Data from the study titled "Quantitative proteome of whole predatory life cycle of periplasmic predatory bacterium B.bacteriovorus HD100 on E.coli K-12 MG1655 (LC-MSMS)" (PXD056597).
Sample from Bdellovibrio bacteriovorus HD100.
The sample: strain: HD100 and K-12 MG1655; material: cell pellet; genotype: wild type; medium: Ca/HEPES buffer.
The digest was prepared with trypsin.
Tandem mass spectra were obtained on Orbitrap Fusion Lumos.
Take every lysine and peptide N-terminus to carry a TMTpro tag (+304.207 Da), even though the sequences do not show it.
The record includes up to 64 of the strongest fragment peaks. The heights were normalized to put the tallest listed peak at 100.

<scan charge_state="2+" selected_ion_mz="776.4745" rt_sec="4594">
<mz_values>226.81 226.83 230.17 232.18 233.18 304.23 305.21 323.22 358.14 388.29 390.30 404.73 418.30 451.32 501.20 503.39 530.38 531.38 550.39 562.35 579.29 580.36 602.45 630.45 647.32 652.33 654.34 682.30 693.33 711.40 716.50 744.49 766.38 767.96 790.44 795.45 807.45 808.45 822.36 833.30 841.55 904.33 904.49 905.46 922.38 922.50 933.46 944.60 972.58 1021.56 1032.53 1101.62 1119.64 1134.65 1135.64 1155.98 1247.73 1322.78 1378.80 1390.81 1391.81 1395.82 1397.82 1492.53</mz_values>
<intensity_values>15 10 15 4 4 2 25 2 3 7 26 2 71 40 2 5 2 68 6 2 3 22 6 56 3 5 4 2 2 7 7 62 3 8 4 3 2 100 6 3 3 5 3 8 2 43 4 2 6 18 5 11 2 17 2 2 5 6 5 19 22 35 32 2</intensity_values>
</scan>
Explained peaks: 808.45 y4; 418.30 b1; 531.38 b2; 744.49 b4; 630.45 b3; 922.50 y5; 451.32 y1; 390.30 a1; 305.21 whole tag; 580.36 y2; 1021.56 y6; 1134.65 y7; 1101.62 b7; 905.46 y5-NH3; 767.96 parent-NH3 2+; 711.40 y3; 716.50 a4; 602.45 a3; 972.58 b6; 503.39 a2; 790.44 y4-H2O; 841.55 b5; 358.14 internal PME; 904.49 y5-H2O; 562.35 y2-H2O; 404.73 y4 2+
Top hit: LLVNPMEK - 0.99
PTMs: only the fixed ones
Molecular formula: C58[13C]14H124N12[15N]4O18S
Precursor mass error: -0.4 ppm
Intensity explained: 71%
Protein: Uncharacterized protein (Bd2356, Q6MKN2)